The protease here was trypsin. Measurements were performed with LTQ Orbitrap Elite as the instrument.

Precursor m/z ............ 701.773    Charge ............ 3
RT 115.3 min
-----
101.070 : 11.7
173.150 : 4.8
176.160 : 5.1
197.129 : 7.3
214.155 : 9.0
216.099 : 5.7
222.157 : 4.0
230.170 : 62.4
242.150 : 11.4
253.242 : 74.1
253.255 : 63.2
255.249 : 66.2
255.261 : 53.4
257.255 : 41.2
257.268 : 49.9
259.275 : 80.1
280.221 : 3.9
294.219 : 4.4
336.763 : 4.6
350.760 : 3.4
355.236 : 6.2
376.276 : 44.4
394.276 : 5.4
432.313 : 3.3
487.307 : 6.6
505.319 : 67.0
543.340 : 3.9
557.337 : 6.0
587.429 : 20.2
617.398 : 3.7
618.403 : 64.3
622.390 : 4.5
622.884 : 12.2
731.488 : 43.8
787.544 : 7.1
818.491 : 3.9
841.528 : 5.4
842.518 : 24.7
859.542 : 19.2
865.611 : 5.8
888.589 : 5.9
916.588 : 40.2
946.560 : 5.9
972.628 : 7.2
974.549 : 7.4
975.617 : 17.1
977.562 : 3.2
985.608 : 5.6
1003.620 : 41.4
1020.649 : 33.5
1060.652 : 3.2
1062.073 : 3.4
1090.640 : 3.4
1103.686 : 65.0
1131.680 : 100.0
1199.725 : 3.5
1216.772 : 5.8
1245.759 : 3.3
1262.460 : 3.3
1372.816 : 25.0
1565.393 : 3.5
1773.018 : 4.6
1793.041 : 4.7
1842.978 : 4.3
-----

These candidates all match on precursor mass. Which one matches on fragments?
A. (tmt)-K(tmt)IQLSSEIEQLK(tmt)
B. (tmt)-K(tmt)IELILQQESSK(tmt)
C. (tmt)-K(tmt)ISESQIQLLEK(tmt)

Candidate C: (tmt)-K(tmt)ISESQIQLLEK(tmt). How many b and y ions match? 6 for A, 4 for B and 16 for C.

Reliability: almost certain
Peak annotations: immonium Q (101.070), internal QI-CO (214.155), internal SQ (216.099), intact tag (230.170), internal QI (242.150), b1++ (294.219), b2++ (350.760), internal IQL (355.236), y1 (376.276), b3++ (394.276), y2-H2O (487.307), y2 (505.319), b6-H2O++ (557.337), b1 (587.429), y3 (618.403), b7++ (622.884), y4 (731.488), b3 (787.544), y5-H2O (841.528), y5-NH3 (842.518), y5 (859.542), a4 (888.589), b4 (916.588), y6 (972.628), b5-H2O (985.608), b5 (1003.620), a6 (1103.686), b6 (1131.680), b8 (1372.816)